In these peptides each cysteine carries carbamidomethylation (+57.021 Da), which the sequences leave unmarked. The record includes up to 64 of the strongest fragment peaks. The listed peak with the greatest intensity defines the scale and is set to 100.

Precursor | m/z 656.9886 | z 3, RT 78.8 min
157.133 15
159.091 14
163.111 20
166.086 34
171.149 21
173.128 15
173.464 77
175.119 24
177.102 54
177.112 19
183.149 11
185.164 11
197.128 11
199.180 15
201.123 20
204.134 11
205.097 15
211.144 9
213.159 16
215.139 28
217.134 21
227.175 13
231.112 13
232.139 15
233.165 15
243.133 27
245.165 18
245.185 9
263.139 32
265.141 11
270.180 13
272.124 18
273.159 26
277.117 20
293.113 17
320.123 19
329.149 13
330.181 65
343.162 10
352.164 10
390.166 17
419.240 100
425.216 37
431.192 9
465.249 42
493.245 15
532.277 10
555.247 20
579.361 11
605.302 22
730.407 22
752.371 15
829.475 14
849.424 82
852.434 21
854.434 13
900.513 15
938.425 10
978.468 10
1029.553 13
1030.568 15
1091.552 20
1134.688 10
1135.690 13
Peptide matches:
1) GFDMNTLVIEPFADPFR: 99%
Modified residues: none
Calculated mass: 1967.9451 Da
Precursor error: -0.6 ppm
Bonds covered: 9 of 16
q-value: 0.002
Observed mass: 1967.944 Da
Stretches of unproven order: G1-F2, M4-V8, A13-D14, P15-F16
Peak annotations:
419.240 y3+
849.424 y7+
177.102 a2+
425.216 y7++
175.119 y1+
605.302 y5+
1091.552 y9+
320.123 b3+
752.371 y6+
205.097 b2+
978.468 y8+
431.192 internal PFAD

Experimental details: Digestion protease: trypsin. The measurements used Orbitrap Fusion as the mass spectrometer and HCD for fragmentation.